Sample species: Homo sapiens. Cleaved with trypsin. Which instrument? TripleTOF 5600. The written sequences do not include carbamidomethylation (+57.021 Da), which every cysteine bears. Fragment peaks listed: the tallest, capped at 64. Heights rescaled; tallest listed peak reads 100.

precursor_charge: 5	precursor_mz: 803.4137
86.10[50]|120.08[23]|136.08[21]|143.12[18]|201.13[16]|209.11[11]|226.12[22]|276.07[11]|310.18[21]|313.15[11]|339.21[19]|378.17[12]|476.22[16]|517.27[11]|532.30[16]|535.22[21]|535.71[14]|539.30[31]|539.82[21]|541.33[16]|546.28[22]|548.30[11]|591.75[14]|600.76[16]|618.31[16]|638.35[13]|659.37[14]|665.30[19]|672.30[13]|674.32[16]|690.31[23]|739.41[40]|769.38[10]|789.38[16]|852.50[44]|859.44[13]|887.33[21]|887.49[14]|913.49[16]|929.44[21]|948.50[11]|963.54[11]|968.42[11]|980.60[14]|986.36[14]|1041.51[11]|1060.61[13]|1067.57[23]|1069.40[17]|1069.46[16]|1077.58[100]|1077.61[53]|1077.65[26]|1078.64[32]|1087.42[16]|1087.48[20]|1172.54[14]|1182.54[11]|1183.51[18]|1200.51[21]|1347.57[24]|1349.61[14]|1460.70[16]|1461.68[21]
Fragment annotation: 310.18 is y2 | 638.35 is y6 | 739.41 is y7 | 852.50 is y8 | 1077.58 is y10 | 539.30 is y10++ | 276.07 is b2 | 887.33 is b8 | 986.36 is b9 | 1087.42 is b10 | 1200.51 is b11 | 600.76 is b11++ | 1347.57 is b12 | 674.32 is b12++ | 1460.70 is b13 | 963.54 is y9-NH3 | 1069.40 is b10-H2O | 535.22 is b10-H2O++ | 1182.54 is b11-H2O | 591.75 is b11-H2O++ | 665.30 is b12-H2O++ | 1172.54 is a11 | 201.13 is internal-VT | 226.12 is internal-PQ | 313.15 is internal-PSQ | 339.21 is internal-PQL | 378.17 is internal-YVD | 476.22 is internal-PSQY | 690.31 is internal-PSQYVD | 86.10 is imm L/I | 120.08 is imm F
Proposed peptides:
#1 DCVAHGCSVTLFLFPSQYVDVASLGLVPQLTGGTLYK (prob. 90%)
Modified residues: only the fixed ones
Chemical formula: C182H282N44O54S2
Theoretical neutral mass: 4012.0114 Da
Precursor error: +5.1 ppm
Intensity explained: 55%
Backbone bonds with an ion: 12 of 36
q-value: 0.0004
Species: Homo sapiens
Observed mass: 4012.032 Da
Residues whose order the peaks leave open: D1-C2, V3-S8, F14-V27, P28-Q29, G32-L35, Y36-K37